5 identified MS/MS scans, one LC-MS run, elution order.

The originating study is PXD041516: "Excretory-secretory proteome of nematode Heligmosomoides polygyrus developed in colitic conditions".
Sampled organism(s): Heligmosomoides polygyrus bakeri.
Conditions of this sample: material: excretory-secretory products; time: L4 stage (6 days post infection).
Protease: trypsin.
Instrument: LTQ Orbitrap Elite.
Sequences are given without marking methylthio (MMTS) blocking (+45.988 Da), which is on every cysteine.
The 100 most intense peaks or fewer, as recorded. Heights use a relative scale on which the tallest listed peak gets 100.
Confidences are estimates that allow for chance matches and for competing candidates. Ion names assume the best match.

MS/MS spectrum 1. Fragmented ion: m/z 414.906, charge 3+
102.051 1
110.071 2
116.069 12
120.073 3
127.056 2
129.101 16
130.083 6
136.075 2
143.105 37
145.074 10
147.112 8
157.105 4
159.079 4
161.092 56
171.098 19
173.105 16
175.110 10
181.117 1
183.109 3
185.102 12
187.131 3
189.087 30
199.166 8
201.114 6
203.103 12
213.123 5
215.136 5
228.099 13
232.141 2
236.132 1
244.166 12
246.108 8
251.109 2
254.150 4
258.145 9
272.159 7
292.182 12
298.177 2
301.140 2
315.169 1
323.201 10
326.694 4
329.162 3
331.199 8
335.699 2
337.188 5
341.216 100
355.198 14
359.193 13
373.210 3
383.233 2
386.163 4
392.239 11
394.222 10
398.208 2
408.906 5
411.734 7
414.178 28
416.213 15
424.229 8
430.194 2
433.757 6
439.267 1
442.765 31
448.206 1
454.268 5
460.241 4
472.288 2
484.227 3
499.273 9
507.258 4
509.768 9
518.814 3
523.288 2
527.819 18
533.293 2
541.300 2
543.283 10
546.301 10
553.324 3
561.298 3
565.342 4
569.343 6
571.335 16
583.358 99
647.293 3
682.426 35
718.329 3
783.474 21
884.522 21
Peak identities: 341.22: y3, 583.36: y6, 161.09: a2, 682.43: y7, 442.77: y9++, 189.09: b2, 884.52: y9, 783.47: y8, 527.82: y11++, 129.10: y1-H2O, 571.34: y12++, 228.10: b3-H2O, 359.19: b4, 244.17: y2, 203.10: internal TT, 292.18: y6++, 392.24: y8++, 175.11: internal TT-CO, 543.28: b6-H2O, 258.15: internal SGI, 246.11: b3, 147.11: y1, 331.20: a4, 272.16: internal GIT, 433.76: y9-H2O++, 408.91: parent-H2O+++, 254.15: internal GIT-H2O, 460.24: b5, 518.81: y11-H2O++, 373.21: internal GITT, 383.23: y8-H2O++, 315.17: internal TVGG
Proposed sequence: TSGITTVGGKPPK - firm, 99%
Modified residues: none; Monoisotopic mass: 1241.6980 Da; Explained intensity: 63%; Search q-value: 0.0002

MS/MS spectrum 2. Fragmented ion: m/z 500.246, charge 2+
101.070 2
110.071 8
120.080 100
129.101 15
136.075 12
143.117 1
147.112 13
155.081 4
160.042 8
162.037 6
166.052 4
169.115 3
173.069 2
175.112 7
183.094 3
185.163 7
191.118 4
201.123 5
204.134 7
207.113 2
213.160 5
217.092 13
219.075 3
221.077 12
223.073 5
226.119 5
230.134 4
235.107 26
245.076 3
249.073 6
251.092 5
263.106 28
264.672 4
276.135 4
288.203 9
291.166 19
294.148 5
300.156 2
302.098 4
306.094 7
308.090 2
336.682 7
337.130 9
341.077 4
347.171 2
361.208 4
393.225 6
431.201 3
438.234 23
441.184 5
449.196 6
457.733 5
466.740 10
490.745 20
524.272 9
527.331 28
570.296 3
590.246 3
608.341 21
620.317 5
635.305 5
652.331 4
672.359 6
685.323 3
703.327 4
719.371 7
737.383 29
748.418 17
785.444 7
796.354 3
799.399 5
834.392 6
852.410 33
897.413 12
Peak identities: 120.08: Imm-F, 852.41: y8, 737.38: y7, 263.11: b2, 235.11: a2, 438.23: y4, 608.34: y6, 291.17: y3, 129.10: y1-H2O, 147.11: y1, 719.37: y7-H2O, 204.13: y2, 834.39: y8-H2O, 302.10: internal DEG, 245.08: internal DE, 796.35: b7, 300.16: internal EGI
Proposed sequence: FDEGIFSGK - good, 90%
Modified residues: none; Monoisotopic mass: 998.4709 Da; Explained intensity: 49%; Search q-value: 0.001

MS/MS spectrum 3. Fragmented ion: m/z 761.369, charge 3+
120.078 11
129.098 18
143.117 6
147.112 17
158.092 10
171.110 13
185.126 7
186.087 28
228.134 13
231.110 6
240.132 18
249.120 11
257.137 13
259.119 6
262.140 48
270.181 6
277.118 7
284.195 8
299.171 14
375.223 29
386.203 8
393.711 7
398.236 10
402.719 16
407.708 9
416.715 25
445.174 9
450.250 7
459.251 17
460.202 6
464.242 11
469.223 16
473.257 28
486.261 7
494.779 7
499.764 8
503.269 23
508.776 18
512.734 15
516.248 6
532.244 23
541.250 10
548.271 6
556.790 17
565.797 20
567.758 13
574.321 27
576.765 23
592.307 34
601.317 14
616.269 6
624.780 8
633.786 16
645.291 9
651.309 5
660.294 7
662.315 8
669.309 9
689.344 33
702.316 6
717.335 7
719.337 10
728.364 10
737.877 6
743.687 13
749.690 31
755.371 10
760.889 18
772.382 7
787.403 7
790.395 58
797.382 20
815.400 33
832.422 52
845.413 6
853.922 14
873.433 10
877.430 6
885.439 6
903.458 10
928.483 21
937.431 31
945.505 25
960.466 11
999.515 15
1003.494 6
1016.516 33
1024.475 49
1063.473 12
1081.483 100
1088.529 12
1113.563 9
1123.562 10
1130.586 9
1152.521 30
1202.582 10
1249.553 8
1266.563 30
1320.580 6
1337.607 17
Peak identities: 1081.48: y10, 790.40: y7, 832.42: b7, 262.14: y2, 592.31: b11-H2O++, 815.40: b7-NH3, 689.34: y6, 937.43: y8, 1152.52: y11, 1266.56: y12, 375.22: y3, 186.09: internal AN, 473.26: b8++, 574.32: y5, 945.51: b8, 416.72: b7++, 576.77: y11++, 532.24: y10-H2O++, 928.48: b8-NH3, 797.38: b15++, 565.80: b10++, 240.13: b2-NH3, 508.78: b9++, 147.11: y1, 1337.61: y13, 556.79: b10-H2O++, 469.22: y8++, 633.79: y12++, 999.52: b9-NH3, 512.73: y9++, 601.32: b11++, 299.17: internal LAN, 567.76: y11-H2O++, 1063.47: y10-H2O, 1088.53: y11-CH4SO, 120.08: b2-H2O++, 960.47: y9-CH4SO, 158.09: internal AN-CO, 755.37: parent-H2O+++, 873.43: y8-CH4SO, 541.25: y10++, 719.34: b6, 1130.59: b10, 1113.56: b10-NH3, 669.31: y13++, 407.71: b7-H2O++, 645.29: b5-NH3, 662.32: b5, 386.20: b3, 284.20: internal GLL, 624.78: y12-H2O++, 486.26: y4-NH3, 277.12: internal EF, 772.38: y7-H2O, 660.29: y13-H2O++, 717.34: y14-NH3++, 702.32: b6-NH3, 1320.58: y13-NH3, 516.25: b4-NH3
Proposed sequence: QKEFEGLLANAGSM[+15.9949]TDAQIDK - firm, 99%
Modified residues: oxidation on M14; Monoisotopic mass: 2281.0896 Da; Explained intensity: 70%; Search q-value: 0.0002

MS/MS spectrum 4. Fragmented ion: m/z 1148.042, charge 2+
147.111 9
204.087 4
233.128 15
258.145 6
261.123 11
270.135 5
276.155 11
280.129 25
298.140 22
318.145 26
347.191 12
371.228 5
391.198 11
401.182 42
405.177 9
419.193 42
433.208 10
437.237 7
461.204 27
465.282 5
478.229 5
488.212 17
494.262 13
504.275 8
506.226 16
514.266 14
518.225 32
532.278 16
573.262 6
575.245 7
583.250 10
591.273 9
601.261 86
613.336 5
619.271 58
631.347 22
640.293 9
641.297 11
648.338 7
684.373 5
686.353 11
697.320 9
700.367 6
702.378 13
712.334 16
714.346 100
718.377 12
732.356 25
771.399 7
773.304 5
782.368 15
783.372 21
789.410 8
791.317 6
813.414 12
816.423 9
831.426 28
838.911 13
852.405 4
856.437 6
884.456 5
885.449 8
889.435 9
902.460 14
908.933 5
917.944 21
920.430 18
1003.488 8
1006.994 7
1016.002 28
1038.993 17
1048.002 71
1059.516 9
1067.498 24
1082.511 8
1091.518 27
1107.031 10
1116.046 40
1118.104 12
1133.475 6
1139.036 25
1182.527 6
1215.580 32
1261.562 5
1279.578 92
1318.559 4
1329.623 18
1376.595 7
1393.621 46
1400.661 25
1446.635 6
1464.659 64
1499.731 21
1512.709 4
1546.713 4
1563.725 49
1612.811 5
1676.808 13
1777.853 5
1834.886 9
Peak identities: 714.35: b7-H2O, 1279.58: y11, 601.26: b6-H2O, 1048.00: y19++, 1464.66: y13, 619.27: b6, 1563.73: y14, 1393.62: y12, 419.19: internal PYGT, 1116.05: parent-CH4SO++, 1215.58: y11-CH4SO, 518.23: b5, 1016.00: y19-CH4SO++, 831.43: b8, 461.20: b4, 1091.52: y20++, 318.15: internal PYG, 1139.04: parent-H2O++, 1400.66: y13-CH4SO, 732.36: b7, 280.13: b3-H2O, 1067.50: y9, 298.14: b3, 631.35: internal PYGTIV, 1499.73: y14-CH4SO, 783.37: y7, 917.94: y17++, 1329.62: y12-CH4SO, 920.43: y8, 1038.99: y19-H2O++, 532.28: internal PYGTI, 712.33: y6, 782.37: y14++, 233.13: internal PY-CO, 902.46: b9, 838.91: y15++, 494.26: y4, 1676.81: y15, 813.41: b8-H2O, 347.19: y3, 261.12: internal PY, 641.30: y5, 276.16: y2, 583.25: y10-NH3++, 433.21: a4, 405.18: internal SPYG, 889.44: y16++, 1059.52: y20-CH4SO++, 1834.89: y17, 640.29: y11++, 697.32: y12++, 147.11: y1, 1082.51: y20-H2O++, 1376.60: y12-NH3, 648.34: y6-CH4SO, 856.44: y8-CH4SO, 258.15: y2-H2O, 1182.53: y10, 1612.81: y15-CH4SO, 884.46: b9-H2O, 1777.85: y16, 1261.56: y11-H2O, 371.23: internal GTIV, 908.93: y17-H2O++, 1546.71: y14-NH3, 1512.71: b14
Proposed sequence: [+42.0106]-ASPYGTIVANPDFHAAM[+15.9949]FAEK - firm, 99%
Modified residues: acetylation on the N-terminus and oxidation on M17; Monoisotopic mass: 2294.0678 Da; Explained intensity: 83%; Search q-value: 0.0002

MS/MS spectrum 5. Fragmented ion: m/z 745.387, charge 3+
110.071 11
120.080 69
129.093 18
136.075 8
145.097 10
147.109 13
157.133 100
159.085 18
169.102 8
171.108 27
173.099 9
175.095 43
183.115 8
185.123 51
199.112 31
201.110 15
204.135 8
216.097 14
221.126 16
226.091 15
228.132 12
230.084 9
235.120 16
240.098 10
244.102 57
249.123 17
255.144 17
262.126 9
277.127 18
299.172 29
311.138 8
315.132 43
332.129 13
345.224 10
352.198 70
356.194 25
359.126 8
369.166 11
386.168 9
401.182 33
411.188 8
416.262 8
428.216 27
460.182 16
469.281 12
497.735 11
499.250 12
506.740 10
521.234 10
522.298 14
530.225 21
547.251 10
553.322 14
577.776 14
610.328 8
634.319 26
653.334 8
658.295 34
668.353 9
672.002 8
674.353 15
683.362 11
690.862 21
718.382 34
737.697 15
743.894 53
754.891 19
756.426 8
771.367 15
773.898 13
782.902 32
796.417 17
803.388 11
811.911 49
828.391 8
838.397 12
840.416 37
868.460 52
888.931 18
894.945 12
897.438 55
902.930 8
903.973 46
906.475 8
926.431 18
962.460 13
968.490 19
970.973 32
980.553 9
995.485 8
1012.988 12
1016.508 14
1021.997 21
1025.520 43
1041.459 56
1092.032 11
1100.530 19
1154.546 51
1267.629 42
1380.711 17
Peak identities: 157.13: a2, 1041.46: y9, 868.46: y15++, 1154.55: y10, 811.91: y14++, 903.97: y16++, 1025.52: y18++, 315.13: internal NEA, 1267.63: y11, 299.17: b3, 428.22: b4, 634.32: y11++, 356.19: internal LNQ, 1022.00: b19-NH3++, 690.86: y12++, 754.89: y13++, 968.49: y17++, 926.43: y8, 1380.71: y12, 577.78: y10++, 553.32: y5, 1016.51: y18-H2O++, 469.28: internal LNQL, 499.25: b5, 110.07: Imm-H, 521.23: y9++, 345.22: y3, 668.35: y6, 416.26: y4, 411.19: b4-NH3
Proposed sequence: AINEALNQLLIDEEDHAGLR - firm, 99%
Modified residues: none; Monoisotopic mass: 2233.1339 Da; Explained intensity: 39%; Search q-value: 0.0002